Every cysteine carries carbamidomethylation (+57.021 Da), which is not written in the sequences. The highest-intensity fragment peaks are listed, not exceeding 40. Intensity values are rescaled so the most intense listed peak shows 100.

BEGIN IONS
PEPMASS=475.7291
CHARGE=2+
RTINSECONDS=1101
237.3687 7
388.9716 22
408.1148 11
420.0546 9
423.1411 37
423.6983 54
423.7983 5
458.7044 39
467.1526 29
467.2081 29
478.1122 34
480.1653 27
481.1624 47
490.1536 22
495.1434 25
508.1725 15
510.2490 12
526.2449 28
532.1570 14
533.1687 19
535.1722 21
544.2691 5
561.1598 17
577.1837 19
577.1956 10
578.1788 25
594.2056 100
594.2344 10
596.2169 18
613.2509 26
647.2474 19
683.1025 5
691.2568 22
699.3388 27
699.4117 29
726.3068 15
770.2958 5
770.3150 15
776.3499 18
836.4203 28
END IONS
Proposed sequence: NHY[Phospho]VPLK, 98%
Mods: phosphorylation on Y3; Elemental formula: C41H64N11O13P; Precursor mass error: +1.4 ppm; Share of listed intensity explained: 37%; Backbone bonds with an ion: 5 of 6; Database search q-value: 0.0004; Protein: Uveal autoantigen with coiled-coil domains and ankyrin repeats (UACA, Q9BZF9); Organism: Homo sapiens
Annotated peaks: a3 at 467.15, parent-NH3++ at 467.21, b3-NH3 at 478.11, internal HY[Phospho]V at 480.17, b3 at 495.14, b4-NH3 at 577.18, b4 at 594.21, b5 at 691.26, y5 at 699.34, y6 at 836.42

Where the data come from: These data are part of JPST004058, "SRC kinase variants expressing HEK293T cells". The origin of the sample is Homo sapiens. Experimental condition: strain: HEK293T; material: cell lysate; extract: TiO2 phosphopeptide enrichment. For digestion, trypsin was used.